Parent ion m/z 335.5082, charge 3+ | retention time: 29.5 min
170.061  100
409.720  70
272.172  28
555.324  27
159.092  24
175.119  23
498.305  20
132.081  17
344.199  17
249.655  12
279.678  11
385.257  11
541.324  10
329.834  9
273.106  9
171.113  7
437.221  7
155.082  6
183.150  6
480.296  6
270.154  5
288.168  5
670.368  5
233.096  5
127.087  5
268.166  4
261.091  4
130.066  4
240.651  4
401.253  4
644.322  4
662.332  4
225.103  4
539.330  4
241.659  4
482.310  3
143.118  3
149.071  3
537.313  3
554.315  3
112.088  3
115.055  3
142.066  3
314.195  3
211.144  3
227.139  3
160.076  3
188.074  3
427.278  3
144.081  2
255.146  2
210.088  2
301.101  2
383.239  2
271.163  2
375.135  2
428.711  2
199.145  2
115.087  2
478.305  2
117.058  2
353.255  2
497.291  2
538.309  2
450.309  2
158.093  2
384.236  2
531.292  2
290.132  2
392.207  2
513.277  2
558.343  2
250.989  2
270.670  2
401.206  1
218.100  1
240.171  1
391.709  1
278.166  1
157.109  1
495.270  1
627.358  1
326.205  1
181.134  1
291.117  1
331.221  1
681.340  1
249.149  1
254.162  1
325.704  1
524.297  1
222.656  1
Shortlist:
- WMENLRR, probability 99%
PTMs: none
Molecular formula: C43H69N15O11S
Explained intensity: 33%
Measured neutral mass: 1003.503 Da
Peak labels: 112.09 R-NH3 immonium, 157.11 y1-H2O, 158.09 y1-NH3, 159.09 W immonium, 175.12 y1, 222.66 y3++, 271.16 y4-NH3++, 279.68 y4++, 290.13 a2, 314.20 y2-NH3, 329.83 precursor-NH3+++, 331.22 y2, 344.20 y5++, 375.14 internal MEN, 384.24 internal NLR, 401.21 y6-NH3++, 409.72 y6++, 427.28 y3-NH3, 513.28 internal ENLR, 541.32 y4-NH3, 558.34 y4, 670.37 y5-NH3

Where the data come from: The biological material was derived from Homo sapiens. Proteolytic enzyme: trypsin. Which fragmentation method? HCD.